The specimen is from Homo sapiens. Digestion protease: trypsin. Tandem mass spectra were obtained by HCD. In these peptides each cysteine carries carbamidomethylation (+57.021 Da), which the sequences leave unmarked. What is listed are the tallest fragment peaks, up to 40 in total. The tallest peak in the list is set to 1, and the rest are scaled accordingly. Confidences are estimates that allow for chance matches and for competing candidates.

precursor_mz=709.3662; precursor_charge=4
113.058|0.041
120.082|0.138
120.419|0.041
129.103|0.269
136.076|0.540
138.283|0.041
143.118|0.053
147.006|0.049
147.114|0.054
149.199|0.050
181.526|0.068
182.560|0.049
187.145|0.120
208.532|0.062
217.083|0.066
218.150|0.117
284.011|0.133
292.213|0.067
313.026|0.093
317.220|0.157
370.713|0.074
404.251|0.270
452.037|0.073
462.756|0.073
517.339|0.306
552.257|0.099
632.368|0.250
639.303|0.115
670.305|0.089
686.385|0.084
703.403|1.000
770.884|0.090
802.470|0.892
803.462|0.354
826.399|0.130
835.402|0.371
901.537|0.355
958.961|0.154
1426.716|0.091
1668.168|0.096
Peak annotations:
  120.082 immonium F
  129.103 y1-H2O
  136.076 immonium Y
  147.114 y1
  217.083 int. SE
  218.150 y2
  317.220 y3
  404.251 y4
  517.339 y5
  632.368 y6
  686.385 y7-NH3
  703.403 y7
  770.884 b14++
  802.470 y8
  826.399 b15-H2O++
  835.402 b15++
  901.537 y9
Best hit: GKTILHYM(+15.99)GTSTFSEYTVVADISVAK - good
Modifications: oxidation on M8 | Molecular formula: C127H200N30O41S | Theoretical neutral mass: 2833.4208 Da | Precursor mass error: +5.3 ppm | Source protein: Alcohol dehydrogenase class-3 (ADH5, P11766) | Species: Homo sapiens | Measured neutral mass: 2833.436 Da